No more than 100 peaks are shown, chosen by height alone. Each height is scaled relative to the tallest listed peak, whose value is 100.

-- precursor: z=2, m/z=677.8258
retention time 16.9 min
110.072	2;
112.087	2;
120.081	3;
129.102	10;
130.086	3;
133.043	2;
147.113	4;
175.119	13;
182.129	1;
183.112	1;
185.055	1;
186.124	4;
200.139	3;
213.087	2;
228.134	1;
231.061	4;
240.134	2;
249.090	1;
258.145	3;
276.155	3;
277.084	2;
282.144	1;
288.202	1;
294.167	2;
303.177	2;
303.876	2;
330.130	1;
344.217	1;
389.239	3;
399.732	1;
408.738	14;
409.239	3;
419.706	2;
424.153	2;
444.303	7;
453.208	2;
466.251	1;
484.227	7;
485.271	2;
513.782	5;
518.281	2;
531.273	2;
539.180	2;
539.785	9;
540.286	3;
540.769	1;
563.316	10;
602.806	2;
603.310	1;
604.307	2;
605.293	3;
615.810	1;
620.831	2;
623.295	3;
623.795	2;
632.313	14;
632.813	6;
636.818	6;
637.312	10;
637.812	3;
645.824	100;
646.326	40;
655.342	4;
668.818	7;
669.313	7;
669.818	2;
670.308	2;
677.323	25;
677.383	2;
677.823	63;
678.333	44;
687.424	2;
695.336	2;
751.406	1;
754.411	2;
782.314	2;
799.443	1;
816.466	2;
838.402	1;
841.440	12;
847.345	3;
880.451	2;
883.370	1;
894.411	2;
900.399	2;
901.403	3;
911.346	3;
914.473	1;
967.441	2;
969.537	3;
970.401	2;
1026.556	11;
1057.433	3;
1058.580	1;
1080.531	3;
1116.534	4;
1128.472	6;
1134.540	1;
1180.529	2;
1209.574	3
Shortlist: {"M[+15.9949]EFDEKDLRR": 0.99}
Modifications: oxidation on M1
Chemical formula: C56H91N17O20S
Calculated mass: 1353.6347 Da
Bond coverage: 7 of 9
Protein: Dynamin-2 (DNM2, P50570)
Taxon: Homo sapiens
Observed mass: 1353.637 Da
What each peak is: 112.087 [Imm-R-17], 120.081 [Imm-F], 175.119 [y1], 213.087 [b2-64], 249.090 [a2], 277.084 [b2], 344.217 [y5^2], 399.732 [y6-18^2], 408.738 [y6^2], 409.239 [y6^2+i], 424.153 [b3], 444.303 [y3], 466.251 [y7^2], 531.273 [y8-17^2], 539.180 [b4], 539.785 [y8^2], 540.286 [y8^2+i], 604.307 [y9^2], 645.824 [parent-64^2], 646.326 [parent-64^2+i], 668.818 [parent-18^2], 669.313 [parent-17^2], 669.818 [parent-17^2+i], 677.823 [parent^2], 687.424 [y5], 799.443 [y6-17], 816.466 [y6], 847.345 [b7-64], 911.346 [b7], 914.473 [y7-17], 1116.534 [b9-64], 1180.529 [b9]
Likely co-fragmented peptide: DDVGKSVHELEK (2+), giving 147.113 [y1], 231.061 [b2], 276.155 [y2], 330.130 [b3], 389.239 [y3], 518.281 [y4], 655.342 [y5], 754.411 [y6], 838.402 [b8], 841.440 [y7], 967.441 [b9], 969.537 [y8], 1026.556 [y9], 1080.531 [b10], 1209.574 [b11]

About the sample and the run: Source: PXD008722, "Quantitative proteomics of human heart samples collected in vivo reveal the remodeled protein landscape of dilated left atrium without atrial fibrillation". Species: Homo sapiens. Recorded for this sample: material: right atrium biopsy; clinical group: mitral valve regurgitation; fraction: 7. The protein sample was treated with trypsin for digestion. Setup: Q Exactive, HCD.